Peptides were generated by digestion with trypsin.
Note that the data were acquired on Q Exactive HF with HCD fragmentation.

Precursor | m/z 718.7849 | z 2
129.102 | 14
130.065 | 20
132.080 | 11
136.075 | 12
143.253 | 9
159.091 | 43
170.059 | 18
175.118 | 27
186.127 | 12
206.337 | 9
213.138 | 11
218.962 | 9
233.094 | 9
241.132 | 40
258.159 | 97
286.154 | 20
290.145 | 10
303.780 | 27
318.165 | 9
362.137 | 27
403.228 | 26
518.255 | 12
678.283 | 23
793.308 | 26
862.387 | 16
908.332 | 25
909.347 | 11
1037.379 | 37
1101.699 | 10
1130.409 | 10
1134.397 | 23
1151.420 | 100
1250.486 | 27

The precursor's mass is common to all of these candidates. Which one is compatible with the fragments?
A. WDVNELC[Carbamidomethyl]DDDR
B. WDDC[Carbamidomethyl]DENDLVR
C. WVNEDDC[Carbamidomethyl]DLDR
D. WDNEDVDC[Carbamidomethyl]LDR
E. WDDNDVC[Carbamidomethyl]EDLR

The answer is C.

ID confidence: confident
Marked peaks: 159.09 W immonium; 175.12 y1; 258.16 a2; 286.15 b2; 290.15 y2; 403.23 y3; 518.26 y4; 678.28 y5; 793.31 y6; 908.33 y7; 1037.38 y8; 1130.41 b9-NH3; 1134.40 y9-NH3; 1151.42 y9; 1250.49 y10